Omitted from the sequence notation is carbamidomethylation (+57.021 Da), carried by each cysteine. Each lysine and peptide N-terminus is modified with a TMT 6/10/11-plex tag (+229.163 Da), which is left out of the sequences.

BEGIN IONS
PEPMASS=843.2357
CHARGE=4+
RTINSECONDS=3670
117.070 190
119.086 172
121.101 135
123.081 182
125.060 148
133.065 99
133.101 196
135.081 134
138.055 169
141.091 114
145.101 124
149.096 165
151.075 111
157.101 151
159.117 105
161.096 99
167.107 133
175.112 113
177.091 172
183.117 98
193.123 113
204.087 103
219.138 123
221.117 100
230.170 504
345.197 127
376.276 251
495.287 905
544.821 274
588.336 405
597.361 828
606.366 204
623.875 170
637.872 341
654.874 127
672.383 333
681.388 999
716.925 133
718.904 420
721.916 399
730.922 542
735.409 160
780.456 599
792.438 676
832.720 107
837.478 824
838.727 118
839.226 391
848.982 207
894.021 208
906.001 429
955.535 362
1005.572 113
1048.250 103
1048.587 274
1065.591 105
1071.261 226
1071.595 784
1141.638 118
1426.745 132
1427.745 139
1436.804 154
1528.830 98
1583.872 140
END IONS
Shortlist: {"DATKDVSVSVVNIFGADTKETEK": 0.99}
Mods: only the fixed ones; Calculated mass: 3368.8850 Da; Intensity explained: 66%; Backbone bonds with an ion: 16 of 22; Source protein: Mucin-13 (Muc13, P19467); Precursor neutral mass: 3368.914 Da; Order not shown by the fragments: A2-D5, G15-A16, T18-K19, T21-E22
Fragment assignments: b9++ = 681.39 | b5++ = 495.29 | y6++ = 597.36 | b12++ = 837.48 | y10++ = 792.44 | b11++ = 780.46 | b10++ = 730.92 | whole tag = 230.17 | y12++ = 906.00 | y9++ = 718.90 | b7++ = 588.34 | b10-H2O++ = 721.92 | y13++ = 955.54 | b8++ = 637.87 | b9-H2O++ = 672.38 | y15++ = 1048.59 | b6++ = 544.82 | y1 = 376.28 | b13++ = 894.02 | y11++ = 848.98 | y3 = 606.37 | y4 = 735.41 | y9 = 1436.80 | y10 = 1583.87 | y7++ = 654.87 | b1 = 345.20 | precursor-H2O++++ = 838.73 | y17++ = 1141.64

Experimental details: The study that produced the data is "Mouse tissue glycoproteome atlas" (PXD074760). The sample was prepared from Mus musculus. Recorded for this sample: strain: C57BL/6N; material: small intestine; extract: glycopeptide enriched (ZIC-HILIC); sex: 5 male and 5 female mice plus pooled reference in one TMT set. Protein digestion was performed with trypsin. Measured on Orbitrap Exploris 240 (HCD).